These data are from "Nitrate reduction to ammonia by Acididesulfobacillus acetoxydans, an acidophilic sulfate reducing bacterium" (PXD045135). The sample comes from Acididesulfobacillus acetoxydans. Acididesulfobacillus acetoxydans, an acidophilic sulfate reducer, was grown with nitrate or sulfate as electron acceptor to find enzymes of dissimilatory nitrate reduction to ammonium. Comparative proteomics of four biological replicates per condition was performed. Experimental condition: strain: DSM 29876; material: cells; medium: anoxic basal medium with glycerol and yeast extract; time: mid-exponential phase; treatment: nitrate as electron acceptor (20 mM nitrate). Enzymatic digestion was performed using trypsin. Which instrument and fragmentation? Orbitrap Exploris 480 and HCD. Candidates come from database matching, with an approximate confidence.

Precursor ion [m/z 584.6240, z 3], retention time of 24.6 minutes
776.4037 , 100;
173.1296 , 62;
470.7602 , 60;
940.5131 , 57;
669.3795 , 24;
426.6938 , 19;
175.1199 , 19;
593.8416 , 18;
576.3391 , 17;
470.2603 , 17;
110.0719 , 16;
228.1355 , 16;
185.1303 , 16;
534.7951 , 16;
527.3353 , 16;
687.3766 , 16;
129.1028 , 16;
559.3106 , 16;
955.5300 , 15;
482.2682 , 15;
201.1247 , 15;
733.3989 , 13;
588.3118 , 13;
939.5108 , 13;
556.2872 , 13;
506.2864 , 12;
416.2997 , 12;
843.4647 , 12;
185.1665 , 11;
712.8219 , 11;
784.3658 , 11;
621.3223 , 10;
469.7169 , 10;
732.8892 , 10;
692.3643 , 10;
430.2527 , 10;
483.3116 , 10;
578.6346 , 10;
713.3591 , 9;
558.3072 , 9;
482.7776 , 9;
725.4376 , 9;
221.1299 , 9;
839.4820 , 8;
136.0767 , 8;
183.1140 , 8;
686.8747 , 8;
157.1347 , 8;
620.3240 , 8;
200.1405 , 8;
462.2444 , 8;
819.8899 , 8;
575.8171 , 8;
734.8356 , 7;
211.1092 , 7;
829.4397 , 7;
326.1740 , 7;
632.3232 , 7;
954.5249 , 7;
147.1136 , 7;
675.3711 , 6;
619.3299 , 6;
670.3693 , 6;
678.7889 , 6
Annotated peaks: 175.1199 (y1 +R); 675.3711 (y6); 829.4397 (y8 +PG); 734.8356 (y15++); 784.3658 (y16++ +V); 819.8899 (y17++ +A); 185.1303 (b2 +IA); 157.1347 (a2)
Candidates, best first:
* IAVLTSGGDAPGMNAAIR with a calcium ion in place of two protons (+37.947 Da) (unlocalised) - tentative, 40%
* another sequence or form - tentative, 60%
Observed mass: 1750.850 Da